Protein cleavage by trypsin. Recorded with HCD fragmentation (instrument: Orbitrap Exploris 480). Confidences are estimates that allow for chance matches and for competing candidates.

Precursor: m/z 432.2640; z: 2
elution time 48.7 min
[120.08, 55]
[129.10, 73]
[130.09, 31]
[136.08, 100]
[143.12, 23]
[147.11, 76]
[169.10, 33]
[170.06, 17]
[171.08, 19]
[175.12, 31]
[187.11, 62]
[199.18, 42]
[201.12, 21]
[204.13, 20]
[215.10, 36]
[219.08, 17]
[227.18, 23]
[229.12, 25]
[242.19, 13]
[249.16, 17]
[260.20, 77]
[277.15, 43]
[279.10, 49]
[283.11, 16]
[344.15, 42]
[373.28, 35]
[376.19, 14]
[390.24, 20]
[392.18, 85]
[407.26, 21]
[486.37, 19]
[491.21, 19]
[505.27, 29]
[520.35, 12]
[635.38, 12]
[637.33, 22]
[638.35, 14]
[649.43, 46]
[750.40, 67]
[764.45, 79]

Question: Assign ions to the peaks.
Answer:
  129.10 y1-H2O
  130.09 y1-NH3
  136.08 imm Y
  147.11 y1
  187.11 a2
  215.10 b2
  242.19 y2-H2O
  260.20 y2
  373.28 y3
  392.18 int(DYL)
  486.37 y4
  505.27 int(DYLI)
  649.43 y5
  764.45 y6

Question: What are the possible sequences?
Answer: VDYLILK
How sure: 0.99

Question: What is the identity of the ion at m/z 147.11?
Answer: m/z 147.11, ion y1, the last residue (K), charge 1+.